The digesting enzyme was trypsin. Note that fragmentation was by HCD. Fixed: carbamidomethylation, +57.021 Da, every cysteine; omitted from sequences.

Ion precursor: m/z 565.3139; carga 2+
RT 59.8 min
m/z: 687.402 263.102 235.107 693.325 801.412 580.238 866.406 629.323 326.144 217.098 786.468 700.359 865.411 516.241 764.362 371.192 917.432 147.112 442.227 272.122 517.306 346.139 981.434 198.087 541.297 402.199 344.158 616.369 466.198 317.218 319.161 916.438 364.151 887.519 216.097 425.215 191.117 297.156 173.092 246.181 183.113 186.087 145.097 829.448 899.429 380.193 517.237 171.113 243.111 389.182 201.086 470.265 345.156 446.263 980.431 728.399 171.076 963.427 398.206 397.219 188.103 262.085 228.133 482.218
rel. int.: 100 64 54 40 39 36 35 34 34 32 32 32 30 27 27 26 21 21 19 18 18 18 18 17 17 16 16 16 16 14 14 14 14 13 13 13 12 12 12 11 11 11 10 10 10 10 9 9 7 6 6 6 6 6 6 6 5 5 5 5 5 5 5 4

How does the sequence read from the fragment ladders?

At charge 2+, a precursor m/z of 565.3139 gives a neutral mass of 1128.613 Da.

The y ions, taken from the C-terminus, build up from water plus a proton (19.018):
y1 147.112: +128.094 = K
y2 246.181: +99.069 = V
y3 317.218: +71.037 = A
y4 446.263: +129.045 = E
y5 517.306: +71.043 = A
y6 616.369: +99.063 = V
y7 687.402: +71.033 = A
y8 786.468: +99.066 = V
y9 887.519: +101.051 = T
Last y ion to MH+: 242.10 = possibly N + Q (order not shown)

We read the b series from the N-terminus, starting from a proton (1.007):
b 243.111: +242.104 = possibly N + Q (order not shown)
b 344.158: +101.047 = T

So far the sequence reads <242.104>TVAVAEAVK, with masses in place of the unread parts.

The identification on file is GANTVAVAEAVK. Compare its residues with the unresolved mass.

242.104 = GAN (calculated 242.102)
Peptide mass: 1128.614 Da (calculated).

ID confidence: 99%
Annotation:
| m/z | ion |
|---|---|
| 147.11 | y1 |
| 243.11 | b3 |
| 246.18 | y2 |
| 272.12 | AEA internal |
| 317.22 | y3 |
| 326.14 | b4-H2O |
| 344.16 | b4 |
| 371.19 | AVAE internal |
| 425.22 | b5-H2O |
| 446.26 | y4 |
| 517.31 | y5 |
| 616.37 | y6 |
| 687.40 | y7 |
| 786.47 | y8 |
| 887.52 | y9 |
Probably mixed in: FDTALNM[+15.9949]GDK (2+, m/z 564.26): b2 263.10, y3 319.16, b3 364.15, y4 466.20, y5 580.24, y6 693.33, y7 764.36, y8 865.41, y9 980.43